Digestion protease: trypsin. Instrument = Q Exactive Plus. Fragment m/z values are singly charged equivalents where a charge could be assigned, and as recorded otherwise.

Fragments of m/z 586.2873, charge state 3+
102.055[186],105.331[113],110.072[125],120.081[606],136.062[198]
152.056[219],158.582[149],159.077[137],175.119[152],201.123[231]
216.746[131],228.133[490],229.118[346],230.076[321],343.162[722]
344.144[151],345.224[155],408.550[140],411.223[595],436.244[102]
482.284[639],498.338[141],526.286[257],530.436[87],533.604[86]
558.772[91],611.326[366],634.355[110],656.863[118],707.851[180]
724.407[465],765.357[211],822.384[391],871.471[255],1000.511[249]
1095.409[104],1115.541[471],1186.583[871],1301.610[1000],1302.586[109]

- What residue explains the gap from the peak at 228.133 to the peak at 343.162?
  Here the gap is 115.029, a match for aspartate (D) with its residue mass of 115.027.

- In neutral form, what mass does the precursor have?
  Neutral mass = 3 × (m/z − 1.00728) = 1755.840 Da.

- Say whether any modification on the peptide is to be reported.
  Negative.

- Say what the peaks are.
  {"y1": 175.119, "y3": 345.224, "y4": 482.284, "y5": 611.326, "y6": 724.407, "y7": 871.471, "y7++": 436.244, "y8": 1000.511, "y9": 1115.541, "y10": 1186.583, "y11": 1301.610, "y12++": 707.851, "y13++": 765.357, "y14++": 822.384, "b2": 228.133, "b3": 343.162, "DL-CO internal": 201.123, "DL internal": 229.118, "ND internal": 230.076, "DLD internal": 344.144, "imm. E": 102.055, "imm. H": 110.072, "imm. F": 120.081}

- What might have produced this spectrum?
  {"INDLDADEFLEHVAR": "very high"}